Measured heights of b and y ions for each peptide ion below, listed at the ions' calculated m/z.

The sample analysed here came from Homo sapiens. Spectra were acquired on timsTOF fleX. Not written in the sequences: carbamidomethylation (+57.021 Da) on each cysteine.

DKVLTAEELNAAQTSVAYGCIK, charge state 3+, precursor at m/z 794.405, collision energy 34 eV
343.198 = 28.25 (b(3)+)
456.282 = 59.52 (b(4)+)
477.249 = 43.51 (y(4)+)
499.752 = 48.85 (y(9)++)
500.271 = 50.39 (b(9)++)
557.293 = 54.20 (b(10)++)
557.329 = 35.89 (b(5)+)
563.782 = 59.52 (y(10)++)
592.812 = 45.04 (b(11)++)
599.300 = 48.85 (y(11)++)
628.330 = 46.56 (b(12)++)
628.366 = 49.61 (b(6)+)
640.312 = 27.49 (y(5)+)
691.840 = 51.90 (y(13)++)
692.359 = 36.65 (b(13)++)
711.349 = 84.72 (y(6)+)
742.883 = 36.65 (b(14)++)
757.409 = 31.30 (b(7)+)
810.418 = 63.38 (y(7)+)
886.452 = 39.70 (b(8)+)
897.450 = 100.00 (y(8)+)
998.498 = 93.12 (y(9)+)
999.536 = 41.99 (b(9)+)
1113.579 = 25.20 (b(10)+)
1118.052 = 52.69 (b(21)++)
1126.556 = 86.28 (y(10)+)
1184.616 = 31.30 (b(11)+)
1197.593 = 34.35 (y(11)+)
1255.653 = 25.95 (b(12)+)
1268.630 = 38.16 (y(12)+)

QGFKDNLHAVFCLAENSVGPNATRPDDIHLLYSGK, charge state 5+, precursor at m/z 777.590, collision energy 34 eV
454.230 = 42.85 (y(4)+)
470.735 = 34.91 (b(8)++)
506.254 = 18.25 (b(9)++)
523.287 = 76.17 (y(9)++)
555.788 = 7.14 (b(10)++)
576.278 = 57.13 (b(5)+)
629.322 = 42.07 (b(11)++)
629.327 = 71.44 (y(11)++)
680.398 = 7.14 (y(6)+)
709.338 = 39.67 (b(12)++)
757.902 = 54.79 (y(13)++)
765.880 = 45.24 (b(13)++)
793.420 = 7.93 (y(14)++)
801.398 = 43.65 (b(14)++)
817.457 = 42.07 (y(7)+)
865.920 = 57.96 (b(15)++)
898.968 = 74.61 (y(16)++)
922.941 = 41.26 (b(16)++)
927.479 = 53.17 (y(17)++)
966.457 = 56.35 (b(17)++)
977.013 = 100.00 (y(18)++)
1020.529 = 65.09 (y(19)++)
1044.502 = 69.04 (b(19)++)
1045.568 = 29.37 (y(9)+)
1077.551 = 61.13 (y(20)++)
1142.072 = 50.78 (y(21)++)
1160.595 = 46.02 (y(10)+)
1234.132 = 29.37 (y(23)++)
1314.148 = 15.08 (y(24)++)
1387.682 = 41.26 (y(25)++)

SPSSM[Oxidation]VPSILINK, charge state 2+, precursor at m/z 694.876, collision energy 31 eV
359.156 = 93.95 (b(4)+)
487.324 = 62.11 (y(4)+)
506.192 = 80.32 (b(5)+)
605.260 = 60.60 (b(6)+)
784.493 = 100.00 (y(7)+)
883.561 = 28.78 (y(8)+)
1015.513 = 89.40 (b(10)+)
1030.597 = 37.89 (y(9)+)
1204.661 = 33.33 (y(11)+)